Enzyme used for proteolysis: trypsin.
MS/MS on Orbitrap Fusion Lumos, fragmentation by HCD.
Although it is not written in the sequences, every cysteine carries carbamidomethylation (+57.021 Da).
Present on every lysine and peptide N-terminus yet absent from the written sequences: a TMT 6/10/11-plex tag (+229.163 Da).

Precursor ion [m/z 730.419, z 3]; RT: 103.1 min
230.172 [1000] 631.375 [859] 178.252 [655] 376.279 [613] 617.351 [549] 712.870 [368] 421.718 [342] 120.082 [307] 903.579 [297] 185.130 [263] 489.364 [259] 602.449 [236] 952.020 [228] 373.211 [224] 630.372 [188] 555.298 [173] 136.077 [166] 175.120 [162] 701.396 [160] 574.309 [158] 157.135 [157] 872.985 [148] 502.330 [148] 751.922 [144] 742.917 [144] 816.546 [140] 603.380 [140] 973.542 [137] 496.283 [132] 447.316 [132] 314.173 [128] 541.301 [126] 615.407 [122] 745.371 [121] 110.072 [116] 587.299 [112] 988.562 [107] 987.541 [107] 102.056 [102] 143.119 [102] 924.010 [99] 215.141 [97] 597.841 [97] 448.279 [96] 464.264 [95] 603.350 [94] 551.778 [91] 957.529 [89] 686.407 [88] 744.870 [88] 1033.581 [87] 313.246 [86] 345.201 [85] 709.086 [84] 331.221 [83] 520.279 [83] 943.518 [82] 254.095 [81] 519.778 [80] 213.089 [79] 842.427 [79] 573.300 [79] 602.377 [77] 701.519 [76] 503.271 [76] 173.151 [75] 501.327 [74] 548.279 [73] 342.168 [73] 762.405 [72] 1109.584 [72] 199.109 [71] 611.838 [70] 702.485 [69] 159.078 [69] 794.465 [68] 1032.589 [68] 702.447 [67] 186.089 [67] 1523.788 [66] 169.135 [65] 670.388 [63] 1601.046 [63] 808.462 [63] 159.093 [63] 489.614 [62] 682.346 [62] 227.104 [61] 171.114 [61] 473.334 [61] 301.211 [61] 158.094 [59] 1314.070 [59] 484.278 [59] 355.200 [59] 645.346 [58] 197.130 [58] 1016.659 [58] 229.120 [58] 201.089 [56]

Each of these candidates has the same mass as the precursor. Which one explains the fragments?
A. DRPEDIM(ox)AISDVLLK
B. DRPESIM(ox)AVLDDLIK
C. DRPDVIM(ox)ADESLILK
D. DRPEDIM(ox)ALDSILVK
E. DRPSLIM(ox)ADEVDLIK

Answer: A (DRPEDIM(ox)AISDVLLK).

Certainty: very strong
Labelled peaks: y1 (376.28); y2 (489.36); y3 (602.45); y4 (701.52); y5 (816.55); y6 (903.58); y7 (1016.66); b1 (345.20); b5 (842.43); b5++ (421.72); b7++ (551.78); b8++ (587.30); b11++ (744.87); b2-NH3 (484.28); b4-H2O++ (355.20); b8-CH4SO (1109.58); precursor-CH4SO+++ (709.09); immonium E (102.06); intact tag (230.17); b11++ isotope (745.37)